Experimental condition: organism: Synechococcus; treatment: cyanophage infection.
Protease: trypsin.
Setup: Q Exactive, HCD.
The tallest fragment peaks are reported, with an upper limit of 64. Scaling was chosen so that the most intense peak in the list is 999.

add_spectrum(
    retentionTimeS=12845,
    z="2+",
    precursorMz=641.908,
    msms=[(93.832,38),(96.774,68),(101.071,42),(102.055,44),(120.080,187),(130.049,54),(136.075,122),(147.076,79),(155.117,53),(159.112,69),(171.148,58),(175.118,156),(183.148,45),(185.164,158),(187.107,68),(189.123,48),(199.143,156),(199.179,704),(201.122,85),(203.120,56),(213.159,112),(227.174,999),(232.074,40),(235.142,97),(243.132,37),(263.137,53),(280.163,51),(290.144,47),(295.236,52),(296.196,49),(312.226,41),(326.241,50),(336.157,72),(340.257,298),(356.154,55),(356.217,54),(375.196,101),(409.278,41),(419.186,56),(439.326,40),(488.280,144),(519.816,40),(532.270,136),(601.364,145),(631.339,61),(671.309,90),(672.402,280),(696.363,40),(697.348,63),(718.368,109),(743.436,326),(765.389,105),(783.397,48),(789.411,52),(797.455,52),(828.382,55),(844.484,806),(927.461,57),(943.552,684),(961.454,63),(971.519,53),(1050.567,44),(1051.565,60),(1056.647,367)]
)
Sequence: LLLVTAALLAER
Confidence: medium
Other possibilities: LLIVTAALLAER [very low]
Mass alone cannot separate the I and L versions.
Fragment annotation (first sequence): 102.055 E immonium; 175.118 y1; 185.164 int LV-CO; 199.179 a2; 201.122 int VT; 213.159 int LV; 227.174 b2; 326.241 int LLV; 340.257 b3; 375.196 y3; 439.326 b4; 488.280 y4; 519.816 y10-H2O++; 601.364 y5; 672.402 y6; 743.436 y7; 844.484 y8; 943.552 y9